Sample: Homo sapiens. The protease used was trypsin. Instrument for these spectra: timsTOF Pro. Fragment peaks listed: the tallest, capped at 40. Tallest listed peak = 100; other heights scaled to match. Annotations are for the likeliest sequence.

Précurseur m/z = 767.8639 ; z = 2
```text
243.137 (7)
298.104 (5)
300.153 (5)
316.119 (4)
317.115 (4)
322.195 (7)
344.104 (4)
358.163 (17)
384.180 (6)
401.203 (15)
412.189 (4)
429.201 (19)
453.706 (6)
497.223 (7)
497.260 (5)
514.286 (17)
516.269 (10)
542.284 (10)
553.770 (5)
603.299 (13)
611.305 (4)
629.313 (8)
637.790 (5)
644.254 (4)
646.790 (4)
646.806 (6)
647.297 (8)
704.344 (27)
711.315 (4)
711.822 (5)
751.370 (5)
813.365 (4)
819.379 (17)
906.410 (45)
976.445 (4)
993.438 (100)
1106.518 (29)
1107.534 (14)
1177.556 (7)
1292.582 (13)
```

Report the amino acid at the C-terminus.
The residue is arginine (R).

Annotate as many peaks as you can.
ion	m/z
y4	516.269
y5	603.299
y6	704.344
y7	819.379
y8	906.410
y8^2	453.706
y9	993.438
y9^2	497.223
y10	1106.518
y10^2	553.770
y11	1177.556
y12	1292.582
y12^2	646.790
y13^2	711.315
b2	243.137
b3	358.163
b4	429.201
b5	542.284
b6	629.313
y12-H2O^2	637.790
b6-H2O	611.305
b8-H2O	813.365
a4	401.203
a5	514.286
int. DAL	300.153
y13^2 isotope	711.822

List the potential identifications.
LEDALSSDTSGHFR
ID confidence: 99%

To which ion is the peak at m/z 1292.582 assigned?
The identity of the m/z 1292.582 peak is y12: the last 12 residues (DALSSDTSGHFR), charge 1+.

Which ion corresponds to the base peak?
Ion y9 is the peak at m/z 993.438: the last 9 residues (SSDTSGHFR), charge 1+.